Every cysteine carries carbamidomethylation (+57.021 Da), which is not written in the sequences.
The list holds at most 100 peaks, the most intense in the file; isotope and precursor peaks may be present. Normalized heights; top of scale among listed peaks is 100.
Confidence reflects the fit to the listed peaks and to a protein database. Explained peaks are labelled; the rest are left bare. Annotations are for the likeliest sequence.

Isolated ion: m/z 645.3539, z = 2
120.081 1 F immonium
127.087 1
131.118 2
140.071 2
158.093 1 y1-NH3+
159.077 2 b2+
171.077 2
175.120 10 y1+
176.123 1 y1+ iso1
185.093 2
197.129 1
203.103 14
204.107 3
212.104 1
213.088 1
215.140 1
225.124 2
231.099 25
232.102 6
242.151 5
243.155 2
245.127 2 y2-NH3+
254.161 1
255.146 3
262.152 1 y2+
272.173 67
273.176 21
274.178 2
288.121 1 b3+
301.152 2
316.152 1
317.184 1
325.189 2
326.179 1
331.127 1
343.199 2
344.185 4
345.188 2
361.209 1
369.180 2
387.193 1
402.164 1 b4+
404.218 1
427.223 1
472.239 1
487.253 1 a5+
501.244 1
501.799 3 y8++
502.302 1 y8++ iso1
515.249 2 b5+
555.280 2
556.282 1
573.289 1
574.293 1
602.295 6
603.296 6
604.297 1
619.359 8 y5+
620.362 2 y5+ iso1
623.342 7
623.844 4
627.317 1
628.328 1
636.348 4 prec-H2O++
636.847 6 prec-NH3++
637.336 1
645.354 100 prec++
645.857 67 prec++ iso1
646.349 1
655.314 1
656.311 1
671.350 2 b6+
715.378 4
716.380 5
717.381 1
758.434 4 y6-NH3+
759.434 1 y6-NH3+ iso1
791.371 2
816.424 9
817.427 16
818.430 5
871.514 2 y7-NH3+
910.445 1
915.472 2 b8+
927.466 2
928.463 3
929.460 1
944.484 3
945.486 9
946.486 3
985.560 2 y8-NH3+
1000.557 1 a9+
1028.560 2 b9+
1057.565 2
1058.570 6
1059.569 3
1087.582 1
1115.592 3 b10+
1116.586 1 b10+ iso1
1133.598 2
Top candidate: TGENIRPFISR
Match probability: 99%
Calculated mass: 1288.6888 Da; Share of listed intensity explained: 44%; Bond coverage: 8 of 10; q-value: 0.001; Organism: Homo sapiens; Peptide ends: one end was not made by the enzyme; Order not shown by the fragments: T1-G2, P7-F8

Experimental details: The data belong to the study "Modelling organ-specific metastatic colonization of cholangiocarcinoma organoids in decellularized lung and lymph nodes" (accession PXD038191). Source species: Homo sapiens. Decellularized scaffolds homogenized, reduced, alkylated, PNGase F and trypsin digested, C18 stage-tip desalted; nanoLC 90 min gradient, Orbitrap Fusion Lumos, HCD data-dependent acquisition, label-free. Peptides were generated by digestion with trypsin. Measured on Orbitrap Fusion Lumos (HCD).